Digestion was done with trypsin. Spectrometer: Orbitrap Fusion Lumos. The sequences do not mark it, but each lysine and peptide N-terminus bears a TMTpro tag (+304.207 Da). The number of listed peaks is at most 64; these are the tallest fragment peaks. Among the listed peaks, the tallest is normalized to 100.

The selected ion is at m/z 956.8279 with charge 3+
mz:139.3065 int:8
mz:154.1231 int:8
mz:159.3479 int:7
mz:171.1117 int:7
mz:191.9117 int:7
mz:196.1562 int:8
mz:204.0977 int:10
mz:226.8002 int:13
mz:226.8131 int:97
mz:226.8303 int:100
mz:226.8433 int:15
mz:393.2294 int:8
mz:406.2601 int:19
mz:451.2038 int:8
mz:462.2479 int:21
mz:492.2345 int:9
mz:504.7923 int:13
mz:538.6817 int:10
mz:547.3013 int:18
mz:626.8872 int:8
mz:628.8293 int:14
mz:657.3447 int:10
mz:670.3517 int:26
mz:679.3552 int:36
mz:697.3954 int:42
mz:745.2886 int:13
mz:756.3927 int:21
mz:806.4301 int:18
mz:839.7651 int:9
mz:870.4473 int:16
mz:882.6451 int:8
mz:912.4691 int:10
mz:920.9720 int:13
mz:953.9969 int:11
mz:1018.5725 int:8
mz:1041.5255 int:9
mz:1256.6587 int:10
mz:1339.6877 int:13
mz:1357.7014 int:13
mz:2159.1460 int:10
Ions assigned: 697.40 is b4 | 679.36 is b10(2+) | 670.35 is b10-H2O(2+) | 462.25 is b6(2+) | 756.39 is b12(2+) | 406.26 is b1 | 547.30 is b8(2+) | 870.45 is b14(2+) | 628.83 is b9(2+) | 1357.70 is b10 | 920.97 is b15(2+) | 1339.69 is b10-H2O | 204.10 is y2 | 1256.66 is b9 | 1041.53 is b18-H2O(2+) | 171.11 is internal-IG
Top hit: TPGHPEIGYTPGVETTTGPLGQGLAN [good, 90%]
Chemical formula: C120[13C]7H199N31[15N]2O42; Calculated mass: 2867.4626 Da; Intensity explained: 41%; Cleavages seen: 10 of 25; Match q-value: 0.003; Order not fixed by the main ion series: P2-H4, P5-E6, I7-G8, P11-G12, V13-E14, T16-L24, A25-N26